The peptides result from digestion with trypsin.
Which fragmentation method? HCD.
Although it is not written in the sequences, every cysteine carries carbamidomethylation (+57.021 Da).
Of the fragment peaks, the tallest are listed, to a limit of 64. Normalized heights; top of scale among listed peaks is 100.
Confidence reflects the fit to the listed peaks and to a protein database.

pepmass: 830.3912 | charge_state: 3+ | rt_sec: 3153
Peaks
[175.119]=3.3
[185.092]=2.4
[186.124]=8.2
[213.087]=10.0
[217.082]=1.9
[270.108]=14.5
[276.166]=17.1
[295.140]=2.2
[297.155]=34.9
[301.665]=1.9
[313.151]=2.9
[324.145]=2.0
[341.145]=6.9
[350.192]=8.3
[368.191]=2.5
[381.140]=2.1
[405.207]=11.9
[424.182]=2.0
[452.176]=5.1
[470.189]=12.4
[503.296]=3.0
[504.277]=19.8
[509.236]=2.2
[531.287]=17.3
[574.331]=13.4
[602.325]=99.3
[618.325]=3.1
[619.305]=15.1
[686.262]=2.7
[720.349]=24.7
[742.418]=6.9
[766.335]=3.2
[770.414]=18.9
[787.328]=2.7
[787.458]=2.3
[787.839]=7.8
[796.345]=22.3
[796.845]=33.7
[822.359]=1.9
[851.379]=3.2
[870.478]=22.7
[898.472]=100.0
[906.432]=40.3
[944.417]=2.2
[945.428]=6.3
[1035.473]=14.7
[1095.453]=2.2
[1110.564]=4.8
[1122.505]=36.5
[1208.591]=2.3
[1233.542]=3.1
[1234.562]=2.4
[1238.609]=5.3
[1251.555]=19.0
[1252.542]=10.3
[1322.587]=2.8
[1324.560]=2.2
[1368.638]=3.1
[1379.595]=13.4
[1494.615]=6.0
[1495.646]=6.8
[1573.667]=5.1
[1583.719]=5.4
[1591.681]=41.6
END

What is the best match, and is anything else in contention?
RSSTVAPAQPDGAESEWTDVETR, almost certain, 99%

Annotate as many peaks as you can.
175.119 (y1), 276.166 (y2), 405.207 (y3), 504.277 (y4), 619.305 (y5), 720.349 (y6), 906.432 (y7), 1035.473 (y8), 1122.505 (y9), 1251.555 (y10), 1322.587 (y11), 1379.595 (y12), 1591.681 (y14), 796.345 (y14++), 944.417 (y17++), 531.287 (b5), 602.325 (b6), 301.665 (b6++), 350.192 (b7++), 770.414 (b8), 898.472 (b9), 1238.609 (b13), 1583.719 (b16), 509.236 (y8-H2O++), 1233.542 (y10-H2O), 1573.667 (y14-H2O), 787.839 (y14-NH3++), 503.296 (a5), 574.331 (a6), 742.418 (a8), 870.478 (a9), 185.092 (int. PD-CO), 213.087 (int. PD), 217.082 (int. ES), 270.108 (int. PDG), 297.155 (int. PAQ), 341.145 (int. QPD), 368.191 (int. APAQ), 470.189 (int. PDGAE), 796.845 (y14++ isotope)